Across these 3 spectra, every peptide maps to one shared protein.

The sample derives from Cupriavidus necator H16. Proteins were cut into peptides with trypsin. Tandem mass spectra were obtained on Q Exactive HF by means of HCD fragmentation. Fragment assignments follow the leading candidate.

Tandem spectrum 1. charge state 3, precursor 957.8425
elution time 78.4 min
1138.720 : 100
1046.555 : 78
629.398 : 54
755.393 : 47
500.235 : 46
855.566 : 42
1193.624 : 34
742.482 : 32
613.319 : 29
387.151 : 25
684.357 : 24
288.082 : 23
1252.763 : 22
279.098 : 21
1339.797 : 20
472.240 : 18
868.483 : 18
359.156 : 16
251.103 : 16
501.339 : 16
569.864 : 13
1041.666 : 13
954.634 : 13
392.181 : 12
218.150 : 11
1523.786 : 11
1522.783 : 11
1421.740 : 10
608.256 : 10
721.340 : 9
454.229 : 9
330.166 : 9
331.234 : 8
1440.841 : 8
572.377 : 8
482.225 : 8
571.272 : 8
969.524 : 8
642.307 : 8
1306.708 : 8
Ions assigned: 218.150 y(2) +AK; 331.234 y(3) +L; 501.339 y(5) +GL; 572.377 y(6) +A; 629.398 y(7) +G; 742.482 y(8) +L; 855.566 y(9) +L; 954.634 y(10) +V; 1041.666 y(11) +S; 1138.720 y(12) +P; 569.864 y(12)(2+); 1252.763 y(13) +N; 1339.797 y(14) +S; 1440.841 y(15) +T; 288.082 b(3) +N[+0.9840]GD; 387.151 b(4) +V; 500.235 b(5) +L; 613.319 b(6) +I; 684.357 b(7) +A; 755.393 b(8) +A; 868.483 b(9) +I; 969.524 b(10) +T; 482.225 b(5)-H2O; 359.156 a(4); 472.240 a(5)
Best candidate: N[+0.9840]GDVLIAAITSC[+57.0215]TNTSNPSVLLGAGLLAK
How sure: very likely

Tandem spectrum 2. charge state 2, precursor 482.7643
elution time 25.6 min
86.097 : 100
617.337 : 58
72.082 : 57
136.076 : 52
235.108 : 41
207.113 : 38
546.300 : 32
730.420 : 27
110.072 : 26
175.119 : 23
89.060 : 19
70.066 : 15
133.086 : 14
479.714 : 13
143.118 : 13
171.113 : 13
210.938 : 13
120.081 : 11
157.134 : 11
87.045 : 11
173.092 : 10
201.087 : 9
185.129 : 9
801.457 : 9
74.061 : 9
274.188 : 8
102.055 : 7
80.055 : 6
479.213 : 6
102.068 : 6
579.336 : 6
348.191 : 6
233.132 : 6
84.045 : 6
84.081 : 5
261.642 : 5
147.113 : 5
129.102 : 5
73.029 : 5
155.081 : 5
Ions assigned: 175.119 y(1) +R; 546.300 y(5); 617.337 y(6) +A; 730.420 y(7) +I; 801.457 y(8) +A; 235.108 b(2) +YA; 348.191 b(3) +I; 207.113 a(2); 157.134 internal AI-CO; 185.129 internal AI; 72.082 immonium V; 74.061 immonium T; 86.097 immonium L/I; 136.076 immonium Y
Best candidate: YAIAGNVTR
How sure: near certain

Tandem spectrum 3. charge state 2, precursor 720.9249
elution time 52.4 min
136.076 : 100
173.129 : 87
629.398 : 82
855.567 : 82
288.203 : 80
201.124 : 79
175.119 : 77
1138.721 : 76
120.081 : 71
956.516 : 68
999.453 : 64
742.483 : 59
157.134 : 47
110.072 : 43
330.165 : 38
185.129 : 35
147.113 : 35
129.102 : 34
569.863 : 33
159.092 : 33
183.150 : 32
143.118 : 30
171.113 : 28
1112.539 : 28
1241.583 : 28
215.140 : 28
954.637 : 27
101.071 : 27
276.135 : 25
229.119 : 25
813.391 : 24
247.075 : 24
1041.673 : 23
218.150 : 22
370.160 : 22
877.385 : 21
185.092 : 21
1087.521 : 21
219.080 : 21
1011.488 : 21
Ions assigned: 147.113 y(1) +K; 218.150 y(2) +A; 629.398 y(7); 742.483 y(8) +L; 855.567 y(9) +L; 954.637 y(10) +V; 1041.673 y(11) +S; 1138.721 y(12) +P; 569.863 y(12)(2+); 129.102 y(1)-H2O; 201.124 y(2)-NH3
Best candidate: TSNPSVLLGAGLLAK
How sure: near certain

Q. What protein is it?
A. Aconitate hydratase (acnA, Q0K8F1).

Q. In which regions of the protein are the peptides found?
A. NGDVLIAAITSCTNTSNPSVLLGAGLLAK (425-453), TSNPSVLLGAGLLAK (439-453), YAIAGNVTR (559-567).

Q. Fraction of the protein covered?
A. The peptides cover 38 of the 901 residues, i.e. 4%.